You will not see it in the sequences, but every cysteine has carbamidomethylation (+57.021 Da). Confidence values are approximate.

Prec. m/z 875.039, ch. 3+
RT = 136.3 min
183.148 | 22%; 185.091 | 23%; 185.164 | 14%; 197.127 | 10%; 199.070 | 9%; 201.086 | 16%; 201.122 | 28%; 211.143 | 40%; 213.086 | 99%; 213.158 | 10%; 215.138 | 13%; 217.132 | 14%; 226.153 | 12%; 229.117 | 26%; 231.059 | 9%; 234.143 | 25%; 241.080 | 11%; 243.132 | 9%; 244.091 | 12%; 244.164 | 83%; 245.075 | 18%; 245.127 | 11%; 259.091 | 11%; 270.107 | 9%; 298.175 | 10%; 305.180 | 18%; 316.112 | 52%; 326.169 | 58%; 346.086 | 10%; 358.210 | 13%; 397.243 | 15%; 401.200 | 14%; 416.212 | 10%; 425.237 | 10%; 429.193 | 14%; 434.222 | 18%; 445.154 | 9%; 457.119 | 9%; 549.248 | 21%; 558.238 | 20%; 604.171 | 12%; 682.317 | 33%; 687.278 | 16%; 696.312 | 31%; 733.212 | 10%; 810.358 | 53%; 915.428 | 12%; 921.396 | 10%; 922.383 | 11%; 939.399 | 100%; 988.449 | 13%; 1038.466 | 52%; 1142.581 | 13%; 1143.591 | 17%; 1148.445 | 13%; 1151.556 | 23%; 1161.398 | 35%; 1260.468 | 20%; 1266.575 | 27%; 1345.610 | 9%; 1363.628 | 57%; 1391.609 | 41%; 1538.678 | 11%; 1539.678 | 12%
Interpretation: AEDIEEEDDDVPDLVENFDEASK
Confidence in the match: 0.99
Molecular formula: C109H163N25O50
Matched intensity: 72%
Cleavages seen: 17 of 22
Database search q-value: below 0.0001
Protein: Transcription factor BTF3 (btf3l4, A0A671V1W6)
Organism: Sparus aurata
Identified fragments: y2 (234.143) | y3 (305.180) | y4 (434.222) | y5 (549.248) | y6 (696.312) | y7 (810.358) | y8 (939.399) | y9 (1038.466) | y10 (1151.556) | y11 (1266.575) | y12 (1363.628) | y12²⁺ (682.317) | b2 (201.086) | b3 (316.112) | b4 (429.193) | b5 (558.238) | b6 (687.278) | b10 (1161.398) | b11 (1260.468) | y4-H2O (416.212) | y8-H2O (921.396) | y12-H2O (1345.610) | a4 (401.200) | internal PD-CO (185.091) | internal LV-CO (185.164) | internal VP (197.127) | internal DI-CO (201.122) | internal PD (213.086) | internal LV (213.158) | internal IE-CO (215.138) | internal DI (229.117) | internal DD (231.059) | internal EE-H2O (241.080) | internal IE (243.132) | internal EN (244.091) | internal ED (245.075) | internal EE (259.091) | internal PDL (326.169) | internal DDD (346.086) | internal VPDL (425.237) | internal DDDV (445.154)

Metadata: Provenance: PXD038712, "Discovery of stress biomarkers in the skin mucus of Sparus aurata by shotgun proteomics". Origin (species): Sparus aurata. Sample conditions: material: skin mucus; treatment: hypoxia. enzyme=trypsin. The measurements were made on Q Exactive.